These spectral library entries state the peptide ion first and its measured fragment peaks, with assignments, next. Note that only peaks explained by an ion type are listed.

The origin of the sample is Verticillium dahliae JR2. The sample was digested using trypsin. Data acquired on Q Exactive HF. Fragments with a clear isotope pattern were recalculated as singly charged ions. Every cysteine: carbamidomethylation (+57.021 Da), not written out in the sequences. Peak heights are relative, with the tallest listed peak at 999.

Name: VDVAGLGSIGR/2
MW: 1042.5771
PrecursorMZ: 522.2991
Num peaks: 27
86.097 409 immonium L/I
143.118 170 internal VA-CO
145.062 21 internal GS
158.093 24 y1-NH3+
171.113 144 internal VA
173.128 77 internal SI-CO
175.119 207 y1+
187.108 220 a2+
201.124 23 internal SI
215.102 557 b2+
228.134 100 internal VAG
232.140 70 y2+
286.138 92 internal DVA
286.174 33 a3+
314.171 292 b3+
328.194 25 y3-NH3+
343.161 96 internal DVAG
345.223 20 y3+
415.230 21 y4-NH3+
432.254 104 y4+
489.279 557 y5+
602.359 111 y6+
642.348 20 y7-NH3+
659.385 999 y7+
730.420 747 y8+
829.494 238 y9+
944.512 145 y10+
How sure: 90%

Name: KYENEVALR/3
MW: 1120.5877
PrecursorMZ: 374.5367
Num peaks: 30
84.045 87 immonium E-H2O
84.081 164 immonium K-NH3
86.097 79 immonium L/I
87.056 11 immonium N
102.056 150 immonium E
136.076 67 immonium Y
157.133 88 internal AL-CO
158.092 56 y1-NH3+
175.119 410 y1+
180.124 18 y3++
185.129 51 internal AL
229.658 11 y4++
244.092 42 internal EN
264.172 12 a2+
271.176 52 y2-NH3+
288.203 182 y2+
292.165 19 b2+
293.113 21 internal YE
342.212 42 y3-NH3+
359.240 999 y3+
403.197 20 b3-H2O+
421.208 42 b3+
458.308 198 y4+
488.246 18 y8-H2O++
518.226 110 b4-NH3+
535.248 44 b4+
636.301 22 a5+
646.279 11 b5-H2O+
647.267 128 b5-NH3+
664.300 148 b5+
How sure: 99%

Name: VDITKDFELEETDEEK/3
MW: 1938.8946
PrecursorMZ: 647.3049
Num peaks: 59
147.113 178 y1+
187.108 391 a2+
187.144 88 internal IT-CO
197.128 31 internal IT-H2O
201.124 182 internal DI-CO
212.139 39 internal TK-H2O
215.103 450 b2+
215.139 259 internal IT
217.083 96 internal TD
229.118 110 internal DI
230.150 321 internal TK
241.082 137 internal EE-H2O
243.134 120 internal EL
244.129 39 internal KD
245.077 110 internal DE
258.145 349 y2-H2O+
259.092 122 internal EE
276.155 306 y2+
277.118 110 internal FE
311.140 31 y5++
328.115 49 internal ETD-H2O
328.186 86 b3+
343.234 46 internal ITK
345.178 149 internal TKD
346.124 46 internal ETD
387.188 261 y3-H2O+
390.200 118 internal FEL
392.145 137 internal DFE
405.200 193 y3+
411.220 58 b4-H2O+
429.230 40 b4+
458.261 51 internal DITK
475.165 61 internal EETD
502.221 93 y4-H2O+
505.228 34 internal DFEL
520.229 464 y4+
603.272 104 y5-H2O+
621.277 854 y5+
672.362 135 b6+
732.306 210 y6-H2O+
733.293 33 y6-NH3+
750.314 999 y6+
756.336 188 y12++
819.425 122 b7+
861.348 228 y7-H2O+
879.360 934 y7+
930.451 94 b8-H2O+
948.468 550 b8+
992.444 571 y8+
1061.557 51 b9+
1103.481 29 y9-H2O+
1121.473 104 y9+
1268.547 285 y10+
1365.566 46 y11-H2O+
1383.580 474 y11+
1511.661 42 y12+
1612.721 348 y13+
1725.817 232 y14+
1840.831 348 y15+
How sure: 99%